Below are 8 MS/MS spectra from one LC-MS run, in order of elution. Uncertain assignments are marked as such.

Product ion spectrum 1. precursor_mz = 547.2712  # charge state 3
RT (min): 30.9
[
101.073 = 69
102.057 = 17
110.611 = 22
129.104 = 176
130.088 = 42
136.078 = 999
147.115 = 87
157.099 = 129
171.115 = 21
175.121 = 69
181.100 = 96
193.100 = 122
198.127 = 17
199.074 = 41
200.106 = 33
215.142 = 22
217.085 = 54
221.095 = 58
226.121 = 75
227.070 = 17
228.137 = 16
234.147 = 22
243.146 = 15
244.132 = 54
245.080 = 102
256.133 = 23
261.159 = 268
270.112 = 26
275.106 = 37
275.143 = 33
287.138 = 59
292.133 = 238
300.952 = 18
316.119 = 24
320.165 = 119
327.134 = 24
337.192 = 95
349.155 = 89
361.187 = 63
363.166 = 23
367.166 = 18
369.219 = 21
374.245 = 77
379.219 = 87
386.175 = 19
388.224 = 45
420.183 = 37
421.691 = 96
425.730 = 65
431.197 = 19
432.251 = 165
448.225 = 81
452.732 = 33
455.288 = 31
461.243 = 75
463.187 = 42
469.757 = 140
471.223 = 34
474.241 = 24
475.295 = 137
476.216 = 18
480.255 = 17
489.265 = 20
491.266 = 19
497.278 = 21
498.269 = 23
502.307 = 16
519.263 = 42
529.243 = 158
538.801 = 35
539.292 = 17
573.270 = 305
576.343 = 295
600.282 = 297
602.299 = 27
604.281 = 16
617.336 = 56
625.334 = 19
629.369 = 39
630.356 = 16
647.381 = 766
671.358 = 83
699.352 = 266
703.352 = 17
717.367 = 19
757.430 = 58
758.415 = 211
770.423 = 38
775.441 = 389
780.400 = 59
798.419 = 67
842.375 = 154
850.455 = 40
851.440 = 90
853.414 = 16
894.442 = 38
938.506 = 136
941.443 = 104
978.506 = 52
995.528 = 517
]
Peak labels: y1 +R at 175.12, y3 +AD at 361.19, y3^2 at 181.10, y4 +D at 476.22, y5 +P at 573.27, y5^2 at 287.14, y7^2 +TD[-18.0106] at 386.18, y8 +A at 842.38, y8^2 at 421.69, y9 +V at 941.44, y9^2 at 471.22, b5 at 529.24, b6 +A at 600.28, b7 +V at 699.35, b8 +V at 798.42, y6-17^2 at 327.13, b6-17^2 at 292.13, b9-18 at 851.44, a7 at 671.36, a8 at 770.42, internal ATD[-18.0106] at 270.11, internal ATD[-18.0106]P at 367.17, immonium E at 102.06
Possible identities:
- REGADAVVATD[-18.0106]PDADR 0.45
- REGADAVVAT[-18.0106]DPDADR 0.40

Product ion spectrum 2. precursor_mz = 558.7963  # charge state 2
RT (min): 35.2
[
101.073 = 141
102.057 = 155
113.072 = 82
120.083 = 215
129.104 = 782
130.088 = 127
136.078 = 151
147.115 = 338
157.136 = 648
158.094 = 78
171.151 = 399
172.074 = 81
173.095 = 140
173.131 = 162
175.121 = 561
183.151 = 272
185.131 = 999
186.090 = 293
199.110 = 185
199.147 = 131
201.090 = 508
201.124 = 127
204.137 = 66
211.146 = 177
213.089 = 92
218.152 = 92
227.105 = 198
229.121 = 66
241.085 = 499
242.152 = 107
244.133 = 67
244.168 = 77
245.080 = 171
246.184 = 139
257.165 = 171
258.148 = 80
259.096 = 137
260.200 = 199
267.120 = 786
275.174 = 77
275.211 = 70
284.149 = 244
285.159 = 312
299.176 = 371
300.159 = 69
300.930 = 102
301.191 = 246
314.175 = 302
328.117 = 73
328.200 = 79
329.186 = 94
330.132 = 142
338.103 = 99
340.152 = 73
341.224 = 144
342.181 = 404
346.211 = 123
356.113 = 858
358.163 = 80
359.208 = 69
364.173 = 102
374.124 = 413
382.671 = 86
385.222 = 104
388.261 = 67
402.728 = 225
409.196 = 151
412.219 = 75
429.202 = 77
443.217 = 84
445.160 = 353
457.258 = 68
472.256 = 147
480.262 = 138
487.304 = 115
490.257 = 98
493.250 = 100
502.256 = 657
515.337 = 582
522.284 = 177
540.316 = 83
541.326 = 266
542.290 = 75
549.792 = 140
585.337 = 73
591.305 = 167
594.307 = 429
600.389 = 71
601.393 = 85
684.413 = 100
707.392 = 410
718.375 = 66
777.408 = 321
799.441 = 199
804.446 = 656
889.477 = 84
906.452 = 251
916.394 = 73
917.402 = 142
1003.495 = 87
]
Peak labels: y1 +K at 147.12, y2 +V at 246.18, y4 +N[+0.9840]E at 490.26, y5 +T at 591.31, y7 +SV at 777.41, y8 +E at 906.45, y9^2 +P at 502.26, b2 +LP at 211.15, y1-18 at 129.10, y1-17 at 130.09, y9-18^2 at 493.25, a2 at 183.15, parent-18^2 at 549.79, immonium E at 102.06
Possible identities:
- LPESVTN[+0.9840]EVK 0.85

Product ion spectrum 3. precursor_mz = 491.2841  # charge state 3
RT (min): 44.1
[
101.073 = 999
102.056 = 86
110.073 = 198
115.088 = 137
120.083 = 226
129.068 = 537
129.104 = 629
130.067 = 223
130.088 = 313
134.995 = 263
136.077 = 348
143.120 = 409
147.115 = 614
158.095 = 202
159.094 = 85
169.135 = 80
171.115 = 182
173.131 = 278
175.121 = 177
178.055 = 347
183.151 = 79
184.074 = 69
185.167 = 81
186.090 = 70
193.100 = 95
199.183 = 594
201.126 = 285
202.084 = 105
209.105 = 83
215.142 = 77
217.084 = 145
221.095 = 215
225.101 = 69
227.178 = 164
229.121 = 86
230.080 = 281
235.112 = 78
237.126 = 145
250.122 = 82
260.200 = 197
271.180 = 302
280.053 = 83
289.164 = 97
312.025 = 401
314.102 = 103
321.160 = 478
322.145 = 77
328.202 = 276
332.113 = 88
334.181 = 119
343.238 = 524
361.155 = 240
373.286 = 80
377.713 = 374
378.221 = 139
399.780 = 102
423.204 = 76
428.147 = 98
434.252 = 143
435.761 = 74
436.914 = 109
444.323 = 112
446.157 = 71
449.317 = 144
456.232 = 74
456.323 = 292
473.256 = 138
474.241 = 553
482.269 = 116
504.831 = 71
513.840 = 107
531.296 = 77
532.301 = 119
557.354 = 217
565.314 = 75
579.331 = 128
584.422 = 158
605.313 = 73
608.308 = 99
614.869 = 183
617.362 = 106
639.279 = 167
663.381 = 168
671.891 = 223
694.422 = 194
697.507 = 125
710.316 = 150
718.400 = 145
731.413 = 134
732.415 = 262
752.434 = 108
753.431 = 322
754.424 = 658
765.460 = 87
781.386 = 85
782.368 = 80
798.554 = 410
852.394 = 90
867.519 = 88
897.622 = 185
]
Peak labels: y1 +K at 147.12, y3 +PV at 343.24, y4 +L at 456.32, y5 +K at 584.42, y6 +L at 697.51, y7 +T at 798.55, y7^2 at 399.78, y8 +V at 897.62, y8^2 at 449.32, y9^2 +E at 513.84, y10^2 +S at 557.35, y11^2 +D at 614.87, y12^2 +N at 671.89, b2 +GA at 129.07, y1-18 at 129.10, y1-17 at 130.09, y9-18^2 at 504.83, y12-17^2 at 663.38, b3-18 at 225.10, b5-17 at 428.15, a2 at 101.07, internal DSE-18 at 314.10, internal DSE at 332.11, internal NDSE at 446.16, immonium E at 102.06
Possible identities:
- GANDSEVTLKLPVK at M+1 0.99

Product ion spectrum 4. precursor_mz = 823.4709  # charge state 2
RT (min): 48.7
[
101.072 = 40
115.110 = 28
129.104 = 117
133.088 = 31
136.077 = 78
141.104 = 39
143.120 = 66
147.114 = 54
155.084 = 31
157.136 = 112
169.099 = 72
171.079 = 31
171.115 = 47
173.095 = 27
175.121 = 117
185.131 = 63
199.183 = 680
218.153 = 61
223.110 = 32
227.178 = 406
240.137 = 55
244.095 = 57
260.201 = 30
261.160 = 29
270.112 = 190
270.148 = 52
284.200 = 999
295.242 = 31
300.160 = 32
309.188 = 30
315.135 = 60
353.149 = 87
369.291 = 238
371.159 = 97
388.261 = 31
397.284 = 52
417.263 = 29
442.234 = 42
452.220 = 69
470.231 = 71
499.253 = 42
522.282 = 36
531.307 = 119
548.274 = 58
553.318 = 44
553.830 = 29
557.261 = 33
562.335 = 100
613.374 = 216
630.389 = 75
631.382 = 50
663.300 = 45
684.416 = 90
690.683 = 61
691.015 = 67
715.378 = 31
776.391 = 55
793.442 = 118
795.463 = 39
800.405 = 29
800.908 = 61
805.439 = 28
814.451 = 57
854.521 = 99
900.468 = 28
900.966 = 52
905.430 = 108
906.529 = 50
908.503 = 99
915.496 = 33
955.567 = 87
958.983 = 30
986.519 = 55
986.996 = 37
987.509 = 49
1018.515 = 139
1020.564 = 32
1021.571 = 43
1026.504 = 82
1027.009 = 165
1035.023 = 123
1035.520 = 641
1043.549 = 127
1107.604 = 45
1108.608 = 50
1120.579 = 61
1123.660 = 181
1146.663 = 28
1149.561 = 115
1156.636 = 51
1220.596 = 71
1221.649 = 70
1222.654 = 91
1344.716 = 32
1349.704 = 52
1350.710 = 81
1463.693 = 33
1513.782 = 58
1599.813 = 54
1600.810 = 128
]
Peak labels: nothing assigned
Possible identities: no peptide assigned

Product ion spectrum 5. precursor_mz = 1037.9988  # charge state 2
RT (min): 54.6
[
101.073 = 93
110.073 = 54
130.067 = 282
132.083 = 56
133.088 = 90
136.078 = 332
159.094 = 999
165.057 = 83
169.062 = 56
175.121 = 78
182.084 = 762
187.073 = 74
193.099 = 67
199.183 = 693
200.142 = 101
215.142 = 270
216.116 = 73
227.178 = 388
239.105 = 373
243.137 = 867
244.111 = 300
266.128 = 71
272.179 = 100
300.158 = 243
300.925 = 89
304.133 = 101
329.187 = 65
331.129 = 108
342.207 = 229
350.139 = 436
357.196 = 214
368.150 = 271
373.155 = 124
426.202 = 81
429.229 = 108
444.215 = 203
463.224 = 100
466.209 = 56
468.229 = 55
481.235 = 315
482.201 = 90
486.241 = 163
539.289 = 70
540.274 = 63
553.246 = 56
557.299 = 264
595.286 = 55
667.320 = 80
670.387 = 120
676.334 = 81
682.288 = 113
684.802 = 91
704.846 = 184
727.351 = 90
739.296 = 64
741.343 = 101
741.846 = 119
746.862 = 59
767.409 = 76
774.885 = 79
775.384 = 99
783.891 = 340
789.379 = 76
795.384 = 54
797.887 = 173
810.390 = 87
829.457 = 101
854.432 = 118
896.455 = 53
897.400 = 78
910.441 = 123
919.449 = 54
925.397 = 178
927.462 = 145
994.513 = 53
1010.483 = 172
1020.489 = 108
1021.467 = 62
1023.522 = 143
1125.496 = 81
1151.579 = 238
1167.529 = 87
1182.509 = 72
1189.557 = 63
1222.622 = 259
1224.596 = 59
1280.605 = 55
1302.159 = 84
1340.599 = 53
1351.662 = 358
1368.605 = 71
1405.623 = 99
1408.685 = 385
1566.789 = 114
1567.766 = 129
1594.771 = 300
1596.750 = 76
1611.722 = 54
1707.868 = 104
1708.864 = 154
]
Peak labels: y1 +Y at 182.08, y2 +G at 239.11, y3 +E at 368.15, y4 +L at 481.24, y5 +W at 667.32, y12 at 1405.62, b2 +II at 227.18, b3 +D at 342.21, b5 +SQ at 557.30, b6 +L at 670.39, b9 +SEH at 1023.52, b10 +Q at 1151.58, b11 +A at 1222.62, b12 +E at 1351.66, b12^2 at 676.33, b13 +G at 1408.69, b13^2 at 704.85, b14 +W at 1594.77, b14^2 at 797.89, b15 +L at 1707.87, b15^2 at 854.43, y3-18 at 350.14, y4-18 at 463.22, b5-18 at 539.29, b5-17 at 540.27, b14-17^2 at 789.38, b16-17^2 at 910.44, a2 at 199.18, internal EG-18 at 169.06, internal EG at 187.07, internal LE-28 at 215.14, internal GW-28 at 216.12, internal LE at 243.14, internal GW at 244.11, internal HQ at 266.13, internal LEG at 300.16, internal SQL at 329.19, internal DSQ at 331.13, internal GWL at 357.20, internal EGW at 373.16, internal IDSQ at 444.22, internal EHQA at 466.21, internal EGWL at 486.24, immonium Q at 101.07, immonium H at 110.07, immonium Y at 136.08, immonium W at 159.09, b15 isotope at 1708.86
Possible identities:
- IIDSQLSEHQAEGWLEGY 0.99

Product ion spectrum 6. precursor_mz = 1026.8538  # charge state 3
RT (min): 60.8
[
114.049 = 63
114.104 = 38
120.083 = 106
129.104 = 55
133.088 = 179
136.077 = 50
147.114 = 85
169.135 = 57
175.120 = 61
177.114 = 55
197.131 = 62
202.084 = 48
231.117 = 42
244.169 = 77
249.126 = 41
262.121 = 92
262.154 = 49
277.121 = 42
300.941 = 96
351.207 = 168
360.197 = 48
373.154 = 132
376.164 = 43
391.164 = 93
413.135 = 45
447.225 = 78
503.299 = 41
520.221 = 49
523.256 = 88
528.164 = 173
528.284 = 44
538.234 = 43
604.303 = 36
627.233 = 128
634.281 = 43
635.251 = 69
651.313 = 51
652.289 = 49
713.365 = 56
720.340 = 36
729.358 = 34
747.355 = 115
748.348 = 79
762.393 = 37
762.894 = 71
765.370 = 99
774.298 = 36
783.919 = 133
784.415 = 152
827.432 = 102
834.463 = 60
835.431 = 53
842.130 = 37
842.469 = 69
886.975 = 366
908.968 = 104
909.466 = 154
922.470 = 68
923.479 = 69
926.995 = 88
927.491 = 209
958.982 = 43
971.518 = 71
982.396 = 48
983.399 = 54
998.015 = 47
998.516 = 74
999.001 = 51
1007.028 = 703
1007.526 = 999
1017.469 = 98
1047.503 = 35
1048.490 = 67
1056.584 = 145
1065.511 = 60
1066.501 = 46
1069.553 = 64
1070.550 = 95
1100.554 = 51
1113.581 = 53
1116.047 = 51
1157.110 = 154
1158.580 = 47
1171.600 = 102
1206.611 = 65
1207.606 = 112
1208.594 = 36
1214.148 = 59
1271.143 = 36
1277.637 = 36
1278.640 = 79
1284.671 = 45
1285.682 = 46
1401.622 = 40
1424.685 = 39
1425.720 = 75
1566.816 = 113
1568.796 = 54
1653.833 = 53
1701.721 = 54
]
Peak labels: y1 +R at 175.12, y2 +S at 262.15, y4 +QL at 503.30, y7 +SMI at 834.46, y8 +H at 971.52, y9 +E at 1100.55, y10 +A at 1171.60, y11 +I at 1284.67, y14 +PNA at 1566.82, y14^2 at 783.92, y15 +S at 1653.83, y15^2 at 827.43, y16^2 +Y at 908.97, y18^2 +PV at 1007.03, y20^2 +NV at 1113.58, y21^2 +S at 1157.11, b2 +EF at 277.12, b3 +N at 391.16, b4 +F at 538.23, b5 +N at 652.29, b6 +I at 765.37, b9 +SNV at 1065.51, b12 +PVY at 1424.69, y18-18^2 at 998.02, y18-17^2 at 998.52, b3-18 at 373.15, b4-18 at 520.22, b5-18 at 634.28, b5-17 at 635.25, b6-18 at 747.36, b6-17 at 748.35, b9-18 at 1047.50, b9-17 at 1048.49, a2 at 249.13, internal PVY at 360.20, internal NFN at 376.16, internal PVYS at 447.23, immonium F at 120.08, immonium Y at 136.08, y14^2 isotope at 784.42, y16^2 isotope at 909.47, y18^2 isotope at 1007.53, y11 isotope at 1285.68
Possible identities:
- EFNFNISNVPVYSPNAIAEHSMIQLSR at M+1 0.90

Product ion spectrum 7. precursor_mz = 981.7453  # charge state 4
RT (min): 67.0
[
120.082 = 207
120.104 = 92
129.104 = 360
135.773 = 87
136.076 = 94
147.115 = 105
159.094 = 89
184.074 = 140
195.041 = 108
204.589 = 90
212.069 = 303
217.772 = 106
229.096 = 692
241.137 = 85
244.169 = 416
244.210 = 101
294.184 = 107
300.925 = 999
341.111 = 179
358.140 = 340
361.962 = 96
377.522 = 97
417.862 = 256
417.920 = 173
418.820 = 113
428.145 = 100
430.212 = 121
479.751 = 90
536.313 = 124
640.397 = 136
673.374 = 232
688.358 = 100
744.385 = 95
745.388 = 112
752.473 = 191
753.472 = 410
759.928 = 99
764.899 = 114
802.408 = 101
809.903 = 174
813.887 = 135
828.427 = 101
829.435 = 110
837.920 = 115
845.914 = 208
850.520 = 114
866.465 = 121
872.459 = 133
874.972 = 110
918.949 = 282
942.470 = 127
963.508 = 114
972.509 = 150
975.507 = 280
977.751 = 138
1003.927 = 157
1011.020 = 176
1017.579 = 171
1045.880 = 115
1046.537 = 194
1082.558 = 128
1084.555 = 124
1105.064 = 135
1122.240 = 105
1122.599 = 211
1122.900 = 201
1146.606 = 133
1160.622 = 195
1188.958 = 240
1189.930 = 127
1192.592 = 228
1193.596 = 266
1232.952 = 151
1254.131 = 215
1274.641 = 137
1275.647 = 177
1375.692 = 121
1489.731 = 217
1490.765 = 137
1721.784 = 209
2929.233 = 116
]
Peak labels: y1 +K at 147.12, y2 +F at 294.18, y4 +EL at 536.31, y5 +H at 673.37, y7 +QA at 872.46, y11 at 1274.64, y12 +T at 1375.69, y12^2 at 688.36, y13 +N at 1489.73, y13^2 at 745.39, y14^2 +E at 809.90, y16^2 +FA at 918.95, y17^2 +L at 975.51, y18^2 +A at 1011.02, y19^2 +A at 1046.54, y30^3 at 1122.24, y32^3 +SL at 1188.96, b2 +NN at 229.10, b3 +E at 358.14, y1-18 at 129.10, y21-18^2 at 1122.60, b2-17 at 212.07, b3-17 at 341.11, b4-17 at 428.15, b17-18^2 at 942.47, immonium F at 120.08, immonium Y at 136.08, y11 isotope at 1275.65
Possible identities:
- NNESLDDELTRPYIVAAALFAENTEATTQAHELFK at M+2 0.90

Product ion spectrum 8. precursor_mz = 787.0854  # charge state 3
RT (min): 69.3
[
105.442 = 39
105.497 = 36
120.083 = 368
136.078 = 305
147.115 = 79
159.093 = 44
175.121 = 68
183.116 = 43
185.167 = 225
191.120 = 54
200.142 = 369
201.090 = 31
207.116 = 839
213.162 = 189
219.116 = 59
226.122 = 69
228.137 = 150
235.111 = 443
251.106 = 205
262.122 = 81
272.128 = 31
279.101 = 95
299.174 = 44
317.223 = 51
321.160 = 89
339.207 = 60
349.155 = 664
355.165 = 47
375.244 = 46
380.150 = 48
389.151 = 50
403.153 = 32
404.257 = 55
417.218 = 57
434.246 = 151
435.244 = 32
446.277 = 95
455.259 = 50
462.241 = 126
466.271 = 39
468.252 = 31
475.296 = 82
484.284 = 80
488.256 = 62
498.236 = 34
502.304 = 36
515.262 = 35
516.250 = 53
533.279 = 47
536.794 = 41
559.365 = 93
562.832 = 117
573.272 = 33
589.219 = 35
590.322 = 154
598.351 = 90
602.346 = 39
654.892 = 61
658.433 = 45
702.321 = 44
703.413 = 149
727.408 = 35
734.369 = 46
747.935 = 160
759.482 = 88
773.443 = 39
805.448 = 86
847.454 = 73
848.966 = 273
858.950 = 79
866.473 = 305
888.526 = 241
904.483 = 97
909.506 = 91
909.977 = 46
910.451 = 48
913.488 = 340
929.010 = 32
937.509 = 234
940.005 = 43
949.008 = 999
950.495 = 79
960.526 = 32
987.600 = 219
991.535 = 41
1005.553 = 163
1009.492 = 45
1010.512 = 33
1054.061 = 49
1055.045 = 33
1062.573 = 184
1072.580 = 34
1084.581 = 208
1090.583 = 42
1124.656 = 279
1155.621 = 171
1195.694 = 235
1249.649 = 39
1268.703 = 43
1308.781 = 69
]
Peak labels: y1 +R at 175.12, y3 +SL at 375.24, y4 +A at 446.28, y5 +I at 559.37, y6 +V at 658.43, y7 +T at 759.48, y8 +E at 888.53, y9 +V at 987.60, y10 +H at 1124.66, y10^2 at 562.83, y11 +A at 1195.69, y11^2 at 598.35, y12 +L at 1308.78, y12^2 at 654.89, y13^2 +W at 747.94, y14^2 +D at 805.45, y15^2 +S at 848.97, y16^2 +E at 913.49, y17^2 +A at 949.01, y18^2 +I at 1005.55, y19^2 +N at 1062.57, b2 +SF at 235.11, b3 +N at 349.16, b4 +I at 462.24, b5 +A at 533.28, y16-18^2 at 904.48, y17-18^2 at 940.01, y19-17^2 at 1054.06, b5-17 at 516.25, a2 at 207.12, a3 at 321.16, a4 at 434.25, internal VI-28 at 185.17, internal NI-28 at 200.14, internal AE at 201.09, internal VI at 213.16, internal NI at 228.14, internal FN at 262.12, internal NIA at 299.17, internal SDW at 389.15, internal AESD at 403.15, immonium F at 120.08, immonium W at 159.09
Possible identities:
- SFNIAESDWLAHVETVIASLR at M+1 0.99

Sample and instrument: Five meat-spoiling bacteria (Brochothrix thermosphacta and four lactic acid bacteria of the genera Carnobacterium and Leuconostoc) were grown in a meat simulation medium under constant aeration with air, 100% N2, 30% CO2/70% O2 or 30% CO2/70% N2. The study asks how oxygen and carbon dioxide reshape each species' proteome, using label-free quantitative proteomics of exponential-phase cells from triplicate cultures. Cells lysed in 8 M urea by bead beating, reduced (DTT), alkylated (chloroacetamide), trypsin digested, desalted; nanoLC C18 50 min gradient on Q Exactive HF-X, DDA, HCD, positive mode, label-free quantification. Recorded for this sample: material: bacterial cells; medium: meat simulation medium; time: exponential growth phase. Peptides were produced with trypsin as the protease. Acquisition details: instrument Q Exactive HF-X, fragmentation HCD.